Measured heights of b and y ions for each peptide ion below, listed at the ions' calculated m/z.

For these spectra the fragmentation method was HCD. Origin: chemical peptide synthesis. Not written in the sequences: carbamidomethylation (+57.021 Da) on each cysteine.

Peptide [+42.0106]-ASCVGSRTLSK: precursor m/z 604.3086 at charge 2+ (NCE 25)
147.1128; 27% "y1"
234.1448; 58% "y2"
361.1176; 23% "b3"
424.2534; 8% "y8++"
448.2766; 9% "y4"
460.1860; 15% "b4"
504.2688; 29% "y9++"
547.7848; 100% "y10++"
691.4097; 11% "y6"
748.4312; 83% "y7"
847.4996; 32% "y8"
861.3883; 16% "b8"
974.4724; 63% "b9"
1007.5302; 12% "y9"
1061.5044; 38% "b10"

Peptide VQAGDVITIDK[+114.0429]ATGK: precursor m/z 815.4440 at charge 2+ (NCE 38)
147.1128; 12% "y1"
204.1343; 12% "y2"
228.1343; 100% "b2"
299.1714; 20% "b3"
305.1819; 16% "y3"
376.2191; 26% "y4"
471.2198; 11% "b5"
618.3569; 38% "y5"
733.3839; 47% "y6"
846.4680; 25% "y7"
947.5156; 55% "y8"
1060.5997; 38% "y9"
1159.6681; 7% "y10"
1331.7166; 11% "y12"
1402.7537; 14% "y13"

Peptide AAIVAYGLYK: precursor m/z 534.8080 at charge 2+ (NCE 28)
143.0815; 13% "b2"
147.1128; 12% "y1"
256.1656; 42% "b3"
310.1761; 19% "y2"
355.2340; 10% "b4"
407.2289; 2% "y7++"
423.2602; 4% "y3"
426.2711; 4% "b5"
463.7709; 5% "y8++"
480.2816; 16% "y4"
643.3450; 35% "y5"
646.3559; 2% "b7"
714.3821; 100% "y6"
813.4505; 92% "y7"
922.5033; 2% "b9"
926.5346; 20% "y8"
997.5717; 3% "y9"

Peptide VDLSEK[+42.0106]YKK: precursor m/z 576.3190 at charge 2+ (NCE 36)
147.1128; 15% "y1"
215.1026; 48% "b2"
275.2078; 21% "y2"
328.1867; 5% "b3"
412.7292; 14% "y6++"
438.2711; 24% "y3"
469.2713; 18% "y7++"
526.7848; 16% "y8++"
608.3766; 28% "y4"
737.4192; 29% "y5"
824.4512; 100% "y6"
937.5353; 43% "y7"
1052.5623; 48% "y8"

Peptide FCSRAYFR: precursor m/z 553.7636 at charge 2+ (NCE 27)
175.1190; 100% "y1"
308.1064; 38% "b2"
322.1874; 9% "y2"
393.1736; 6% "b6++"
400.2141; 31% "y6++"
480.2294; 12% "y7++"
485.2507; 15% "y3"
551.2395; 17% "b4"
556.2878; 39% "y4"
622.2766; 8% "b5"
785.3399; 36% "b6"
932.4083; 85% "b7"

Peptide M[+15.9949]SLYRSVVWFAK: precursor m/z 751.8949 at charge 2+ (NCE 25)
147.1128; 68% "y1"
218.1499; 100% "y2"
235.0747; 46% "b2"
348.1588; 28% "b3"
365.2183; 12% "y3"
511.2221; 22% "b4"
551.2977; 11% "y4"
569.7893; 3% "b9++"
634.8611; 28% "y10++"
643.3235; 2% "b10++"
650.3661; 8% "y5"
667.3232; 11% "b5"
678.3771; 28% "y11++"
678.8421; 2% "b11++"
749.4344; 27% "y6"
836.4665; 46% "y7"
853.4236; 1% "b7"
952.4921; 8% "b8"
992.5676; 33% "y8"
1138.5714; 7% "b9"
1155.6310; 34% "y9"
1268.7150; 40% "y10"
1285.6398; 7% "b10"
1356.6769; 5% "b11"

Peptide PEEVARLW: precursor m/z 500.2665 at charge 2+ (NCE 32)
205.0972; 37% "y1"
227.1026; 36% "b2"
318.1812; 18% "y2"
341.6796; 5% "b6++"
356.1452; 20% "b3"
398.2216; 2% "b7++"
455.2137; 3% "b4"
474.2823; 5% "y3"
545.3195; 30% "y4"
644.3879; 40% "y5"
773.4304; 100% "y6"
902.4730; 100% "y7"

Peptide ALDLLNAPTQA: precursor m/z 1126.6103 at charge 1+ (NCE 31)
185.1284; 5% "b2"
218.1135; 22% "y2"
300.1554; 45% "b3"
319.1612; 11% "y3"
413.2395; 36% "b4"
416.2140; 100% "y4"
487.2511; 31% "y5"
526.3235; 10% "b5"
601.2940; 4% "y6"
640.3665; 7% "b6"
711.4036; 42% "b7"
714.3781; 2% "y7"
909.5040; 1% "b9"

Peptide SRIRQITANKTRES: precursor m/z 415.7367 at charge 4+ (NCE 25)
106.0499; 2% "y1"
246.6243; 7% "y4++"
257.1664; 7% "b4++"
285.8435; 2% "b7+++"
310.6718; 14% "y5++"
321.1957; 5% "b5++"
367.6932; 7% "y6++"
377.7378; 9% "b6++"
391.1936; 18% "y3"
423.9177; 9% "b11+++"
428.2616; 23% "b7++"
453.7356; 7% "y8++"
463.7802; 61% "b8++"
472.9354; 7% "y12+++"
475.9514; 5% "b12+++"
492.2412; 100% "y4"
510.2776; 5% "y9++"
518.9656; 5% "b13+++"
520.8016; 75% "b9++"
524.9691; 11% "y13+++"
584.8491; 18% "b10++"
620.3362; 11% "y5"
734.3792; 5% "y6"

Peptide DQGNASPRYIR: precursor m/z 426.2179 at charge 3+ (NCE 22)
244.0928; 10% "b2"
352.7137; 8% "y5++"
396.2298; 6% "y6++"
431.7483; 7% "y7++"
488.7698; 7% "y8++"
517.2805; 100% "y9++"

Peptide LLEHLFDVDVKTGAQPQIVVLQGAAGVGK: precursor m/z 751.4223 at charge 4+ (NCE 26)
147.1128; 4% "y1"
204.1343; 25% "y2"
227.1754; 3% "b2"
303.2027; 3% "y3"
344.1928; 4% "y8++"
360.2242; 12% "y4"
400.7349; 10% "y9++"
431.2613; 9% "y5"
450.2691; 3% "y10++"
484.2660; 2% "b8++"
493.2769; 2% "b4"
499.8033; 4% "y11++"
502.2984; 8% "y6"
541.7795; 4% "b9++"
556.2982; 5% "b15+++"
559.3198; 59% "y7"
588.6490; 5% "b16+++"
591.3137; 3% "b10++"
606.3610; 8% "b5"
631.3353; 28% "b17+++"
668.9010; 6% "y14++"
669.0300; 31% "b18+++"
687.3784; 49% "y8"
702.0527; 15% "b19+++"
734.3958; 8% "b13++"
735.0756; 6% "b20+++"
753.4294; 6% "b6"
769.9143; 6% "b14++"
772.7703; 2% "b21+++"
800.4625; 61% "y9"
815.4564; 2% "b22+++"
833.9436; 100% "b15++"
834.4636; 95% "b23+++"
837.4708; 2% "y25+++"
858.1426; 2% "b24+++"
868.4564; 8% "b7"
899.5309; 53% "y10"
946.4993; 68% "b17++"
967.5247; 10% "b8"
998.5993; 35% "y11"
1003.0413; 48% "b18++"
1052.5754; 35% "b19++"
1082.5516; 7% "b9"
1102.1097; 19% "b20++"
1111.6833; 14% "y12"
1158.6517; 3% "b21++"
1181.6201; 18% "b10"
1666.8799; 3% "b15"

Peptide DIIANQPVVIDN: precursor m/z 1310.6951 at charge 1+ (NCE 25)
229.1183; 6% "b2"
342.2024; 14% "b3"
361.1718; 2% "y3"
413.2395; 13% "b4"
460.2402; 4% "y4"
527.2824; 12% "b5"
655.3409; 66% "b6"
656.3614; 100% "y6"
752.3937; 5% "b7"
784.4199; 11% "y7"
851.4622; 15% "b8"
898.4629; 5% "y8"
950.5306; 32% "b9"
969.5000; 5% "y9"
1063.6146; 17% "b10"
1082.5841; 2% "y10"
1178.6416; 2% "b11"